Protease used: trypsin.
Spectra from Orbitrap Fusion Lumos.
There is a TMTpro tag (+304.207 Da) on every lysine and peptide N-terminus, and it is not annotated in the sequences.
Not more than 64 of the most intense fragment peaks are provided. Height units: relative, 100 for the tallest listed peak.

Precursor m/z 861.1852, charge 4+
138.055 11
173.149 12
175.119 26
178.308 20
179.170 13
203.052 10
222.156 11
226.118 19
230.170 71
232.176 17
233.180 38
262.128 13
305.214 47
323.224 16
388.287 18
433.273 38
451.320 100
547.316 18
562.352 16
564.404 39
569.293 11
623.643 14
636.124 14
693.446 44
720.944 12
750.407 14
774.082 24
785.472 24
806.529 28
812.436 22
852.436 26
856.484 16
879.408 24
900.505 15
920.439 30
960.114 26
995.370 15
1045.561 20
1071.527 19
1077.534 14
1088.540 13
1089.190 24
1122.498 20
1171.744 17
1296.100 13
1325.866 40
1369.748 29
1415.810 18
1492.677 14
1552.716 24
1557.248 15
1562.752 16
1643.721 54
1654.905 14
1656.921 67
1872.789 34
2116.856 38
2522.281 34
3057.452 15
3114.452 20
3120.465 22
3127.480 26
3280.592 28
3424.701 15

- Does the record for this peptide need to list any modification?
  No, there is none to report.

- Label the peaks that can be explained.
  451.320 y1 +K, 564.404 y2 +L, 693.446 y3 +E, 806.529 y4 +I, 1325.866 y6 +SK, 720.944 y7(2+) +D, 785.472 y8(2+) +E, 774.082 y14(3+), 2522.281 y16 +SD, 433.273 b1 +Q, 547.316 b2 +N, 920.439 b6, 1122.498 b8 +SD, 1643.721 b12, 1872.789 b14 +ND, 2116.856 b16 +ED, 879.408 b18(3+) +SK, 960.114 b20(3+) +IE, 305.214 tag ion

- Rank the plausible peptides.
  QNGSNDSDRYSDNDEDSKIELK - 99%